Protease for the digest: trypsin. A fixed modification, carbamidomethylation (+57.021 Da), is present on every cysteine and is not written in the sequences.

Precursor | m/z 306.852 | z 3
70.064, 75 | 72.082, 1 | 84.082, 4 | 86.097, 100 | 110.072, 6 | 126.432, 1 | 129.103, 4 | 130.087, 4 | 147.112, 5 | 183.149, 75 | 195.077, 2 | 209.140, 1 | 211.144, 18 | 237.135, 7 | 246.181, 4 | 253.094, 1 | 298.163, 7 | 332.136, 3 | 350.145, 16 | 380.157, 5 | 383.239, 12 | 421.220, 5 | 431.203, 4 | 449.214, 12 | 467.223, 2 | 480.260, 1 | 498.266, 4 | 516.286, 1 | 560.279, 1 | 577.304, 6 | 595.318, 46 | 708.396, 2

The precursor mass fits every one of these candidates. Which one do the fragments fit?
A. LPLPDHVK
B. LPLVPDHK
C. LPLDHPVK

It is A, LPLPDHVK.

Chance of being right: 99%
Fragment annotation: 70.064 (imm(P)), 72.082 (imm(V)), 84.082 (imm(K-NH3)), 86.097 (imm(L/I)), 110.072 (imm(H)), 129.103 (y1-H2O), 130.087 (y1-NH3), 147.112 (y1), 183.149 (a2), 209.140 (int(HV-CO)), 211.144 (b2), 237.135 (int(HV)), 246.181 (y2), 253.094 (int(DH)), 298.163 (y5^2), 350.145 (int(PDH)), 383.239 (y3), 449.214 (int(PDHV)), 480.260 (y4-H2O), 498.266 (y4), 560.279 (int(PLPDH)), 577.304 (y5-H2O), 595.318 (y5), 708.396 (y6)